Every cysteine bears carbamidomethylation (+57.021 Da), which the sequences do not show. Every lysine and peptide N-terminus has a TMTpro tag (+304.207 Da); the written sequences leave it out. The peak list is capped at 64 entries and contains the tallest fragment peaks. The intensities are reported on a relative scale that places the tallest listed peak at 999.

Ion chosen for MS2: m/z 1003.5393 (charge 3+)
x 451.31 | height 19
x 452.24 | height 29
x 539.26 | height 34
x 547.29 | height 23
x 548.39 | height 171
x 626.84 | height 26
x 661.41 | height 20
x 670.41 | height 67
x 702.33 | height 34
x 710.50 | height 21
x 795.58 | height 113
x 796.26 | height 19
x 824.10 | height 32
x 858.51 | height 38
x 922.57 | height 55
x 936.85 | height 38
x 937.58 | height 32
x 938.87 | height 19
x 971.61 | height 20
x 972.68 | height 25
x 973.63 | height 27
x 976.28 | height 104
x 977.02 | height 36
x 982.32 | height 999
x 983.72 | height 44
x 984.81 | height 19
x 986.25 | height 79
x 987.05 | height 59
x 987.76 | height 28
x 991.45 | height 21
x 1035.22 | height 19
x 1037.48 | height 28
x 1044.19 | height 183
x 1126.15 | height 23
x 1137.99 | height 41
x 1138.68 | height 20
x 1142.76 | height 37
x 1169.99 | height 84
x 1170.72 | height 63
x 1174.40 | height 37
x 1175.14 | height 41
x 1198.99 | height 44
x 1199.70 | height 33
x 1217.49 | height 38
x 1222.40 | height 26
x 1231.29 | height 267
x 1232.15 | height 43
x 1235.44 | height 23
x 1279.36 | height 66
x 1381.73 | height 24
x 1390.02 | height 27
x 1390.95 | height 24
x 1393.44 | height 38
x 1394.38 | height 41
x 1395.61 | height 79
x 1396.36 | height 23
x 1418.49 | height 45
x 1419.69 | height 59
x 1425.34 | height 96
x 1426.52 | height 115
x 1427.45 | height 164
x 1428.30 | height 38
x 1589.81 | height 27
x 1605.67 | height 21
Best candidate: FSMPGFKGEGPEVDM(+15.99)NLPK
Confidence in the match: confident
Precursor error: -0.3 ppm | Explained intensity: 30% | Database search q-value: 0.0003 | From protein: Neuroblast differentiation-associated protein AHNAK (AHNAK, Q09666) | Position in protein: 1518-1536 | Stretches of unproven order: P4-F6, K7-E9, G10-V13, M15-N16
Marked peaks:
y1	451.31
b1	452.24
b2	539.26
y2	548.39
y3	661.41
b3	670.41
y10 2+	710.50
b9 2+	795.58
y5	922.57
b6	971.61
y6	1037.48
b14 2+	1044.19
y16 2+	1169.99
b17 2+	1231.29
y18 2+	1279.36
y10	1419.69
b9	1589.81

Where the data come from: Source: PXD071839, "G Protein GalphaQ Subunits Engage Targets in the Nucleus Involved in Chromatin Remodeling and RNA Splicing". The biological source of the sample is Homo sapiens. Recorded for this sample: strain: HEK293A; material: cells; extract: streptavidin pulldown of biotinylated proteins; multiplexed conditions: Galphaq(Q209L)-TurboID, Galphaq(wild type)-TurboID, TurboID-CaaX control. Proteins were digested with trypsin. Instrument: Orbitrap Fusion (fragmentation by CID). Low-resolution MS/MS; allow 0.5 m/z on fragment masses.